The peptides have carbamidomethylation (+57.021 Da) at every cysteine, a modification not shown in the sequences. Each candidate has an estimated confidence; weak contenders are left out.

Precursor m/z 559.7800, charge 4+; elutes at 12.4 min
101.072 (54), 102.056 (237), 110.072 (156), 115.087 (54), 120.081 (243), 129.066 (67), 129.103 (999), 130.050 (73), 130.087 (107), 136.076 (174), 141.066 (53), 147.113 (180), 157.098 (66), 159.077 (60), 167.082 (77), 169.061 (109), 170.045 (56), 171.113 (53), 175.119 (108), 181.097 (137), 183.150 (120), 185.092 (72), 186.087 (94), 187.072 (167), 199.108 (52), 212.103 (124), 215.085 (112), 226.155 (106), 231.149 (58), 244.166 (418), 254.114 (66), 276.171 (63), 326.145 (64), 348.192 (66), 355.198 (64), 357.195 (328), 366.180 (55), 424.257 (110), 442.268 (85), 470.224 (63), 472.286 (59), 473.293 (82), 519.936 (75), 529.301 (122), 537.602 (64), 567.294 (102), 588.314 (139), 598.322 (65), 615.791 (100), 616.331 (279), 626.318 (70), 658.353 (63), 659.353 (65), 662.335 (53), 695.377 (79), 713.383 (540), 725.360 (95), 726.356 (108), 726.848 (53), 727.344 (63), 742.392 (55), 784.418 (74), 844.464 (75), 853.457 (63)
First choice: KFSGFSAKPNNSGEAPSSPTPK as its M+1 isotope
Est. probability: 0.35
Alternative assignments: KFSGFSAKPNN[+0.9840]SGEAPSSPTPK, probability 0.30; KFSGFSAKPN[+0.9840]NSGEAPSSPTPK, probability 0.25
From protein: DNA ligase 3 (LIG3, P49916) | Protein's organism: Homo sapiens | Observed mass: 2235.091 Da (M+1 peak)
Fragment ions (first sequence):
ion	m/z
y1+	147.113
y2+	244.166
y4+	442.268
y5+	529.301
y6+	616.331
y7+	713.383
y7++	357.195
y8+	784.418
b2+	276.171
b5+	567.294
b7+	725.360
b8+	853.457
b14++	726.356
y1-H2O+	129.103
y1-NH3+	130.087
y2-H2O+	226.155
y4-H2O+	424.257
y6-H2O+	598.322
y7-H2O+	695.377
y7-H2O++	348.192
int PNN	326.145
int PSSPT	470.224
immonium E	102.056
immonium F	120.081

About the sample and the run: Taxonomy: Homo sapiens. Digestion protease: trypsin. Ions fragmented via HCD.